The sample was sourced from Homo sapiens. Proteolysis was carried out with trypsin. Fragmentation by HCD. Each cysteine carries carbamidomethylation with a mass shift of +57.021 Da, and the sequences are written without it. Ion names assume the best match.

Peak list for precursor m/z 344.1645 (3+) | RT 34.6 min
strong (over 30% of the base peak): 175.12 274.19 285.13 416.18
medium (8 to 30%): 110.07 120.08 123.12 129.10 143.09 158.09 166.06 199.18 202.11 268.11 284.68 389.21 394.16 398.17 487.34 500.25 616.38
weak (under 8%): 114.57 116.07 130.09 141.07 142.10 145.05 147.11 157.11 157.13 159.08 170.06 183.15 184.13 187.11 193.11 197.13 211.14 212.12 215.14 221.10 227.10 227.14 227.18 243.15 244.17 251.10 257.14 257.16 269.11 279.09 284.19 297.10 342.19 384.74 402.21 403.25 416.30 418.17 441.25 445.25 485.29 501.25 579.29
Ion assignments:
ion	m/z
y1	175.12
y2	274.19
y3	389.21
b2	285.13
b3	416.18
y1-H2O	157.11
y1-NH3	158.09
y2-NH3	257.16
y4-H2O	500.25
b3-H2O	398.17
a2	257.14
int(PE)	227.10
int(HM)	269.11
H immonium	110.07
F immonium	120.08
Rank 1: FHMPEDVR (confidence 0.98)
PTMs: none
Formula: C45H67N13O13S
Monoisotopic mass: 1029.4702 Da
Explained intensity: 57%
Organism: Homo sapiens
Neutral mass: 1029.472 Da